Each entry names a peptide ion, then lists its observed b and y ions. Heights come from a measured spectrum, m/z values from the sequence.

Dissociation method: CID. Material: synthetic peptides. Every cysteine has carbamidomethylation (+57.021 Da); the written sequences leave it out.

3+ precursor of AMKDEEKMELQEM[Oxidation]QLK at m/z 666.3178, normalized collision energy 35
203.085 1 b2
260.197 3 y2
388.255 8 y3
396.700 1 y6++
446.207 10 b4
453.242 3 y7++
482.217 3 b8++
535.291 12 y4
546.739 19 b9++
575.249 9 b5
583.283 5 y9++
603.281 21 b10++
647.331 12 y10++
704.292 11 b6
711.852 16 y11++
731.831 8 b12++
776.373 24 y12++
792.392 25 y6
805.349 4 b13++
832.387 9 b7
833.887 100 y13++
869.378 10 b14++
897.934 65 y14++
905.476 21 y7
925.920 19 b15++
963.427 3 b8
1034.519 10 y8
1092.470 3 b9
1165.559 3 y9
1205.554 3 b10

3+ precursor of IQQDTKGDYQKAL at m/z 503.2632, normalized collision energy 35
166.121 1 y3++
203.139 2 y2
242.150 23 b2
311.682 1 y5++
331.234 1 y3
370.208 3 b3
443.717 5 b8++
459.293 18 y4
461.753 2 y8++
485.235 17 b4
512.277 17 y9++
569.791 21 y10++
586.283 2 b5
589.278 1 b10++
622.356 6 y5
633.820 100 y11++
653.325 4 b11++
688.844 33 b12++
697.849 34 y12++
794.404 4 y7

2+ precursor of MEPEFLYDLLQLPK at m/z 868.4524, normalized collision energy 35
357.250 3 y3
358.143 1 b3
485.308 3 y4
487.186 2 b4
495.287 1 y8++
598.392 9 y5
625.363 2 y10++
634.254 3 b5
689.884 1 y11++
711.476 6 y6
738.411 100 y12++
747.338 11 b6
802.932 3 y13++
826.503 18 y7
910.401 6 b7
989.567 16 y8
1025.428 3 b8
1102.651 8 y9
1138.513 3 b9
1249.719 5 y10
1251.597 5 b10
1379.655 5 b11
1475.814 4 y12
1492.739 5 b12

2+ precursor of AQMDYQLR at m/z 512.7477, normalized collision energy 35
175.119 3 y1
200.103 35 b2
288.203 5 y2
331.143 8 b3
413.200 3 y6++
416.262 7 y3
446.170 6 b4
477.229 6 y7++
579.325 13 y4
609.234 3 b5
694.352 32 y5
737.292 3 b6
825.392 100 y6
850.376 4 b7

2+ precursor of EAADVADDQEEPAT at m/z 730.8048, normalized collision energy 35
288.155 32 y3
387.151 3 b4
417.198 5 y4
486.219 12 b5
546.241 2 y5
557.257 10 b6
672.284 11 b7
674.299 6 y6
787.310 5 b8
789.326 5 y7
904.353 12 y8
915.369 5 b9
975.390 15 y9
1044.412 14 b10
1074.459 3 y10
1173.454 100 b11
1189.485 3 y11
1341.544 4 b13

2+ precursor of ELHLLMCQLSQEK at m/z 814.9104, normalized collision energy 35
276.155 7 y2
380.193 22 b3
404.214 7 y3
446.713 2 y7++
491.246 41 y4
493.277 24 b4
512.234 5 y8++
569.791 7 b9++
604.330 17 y5
606.361 34 b5
625.318 2 y10++
677.336 2 b11++
693.847 73 y11++
732.389 17 y6
737.401 24 b6
741.858 15 b12++
750.389 37 y12++
892.419 51 y7
897.432 10 b7
1023.460 100 y8
1025.491 12 b8
1136.544 90 y9
1138.575 41 b9
1225.607 12 b10
1249.628 54 y10
1353.665 7 b11
1482.708 20 b12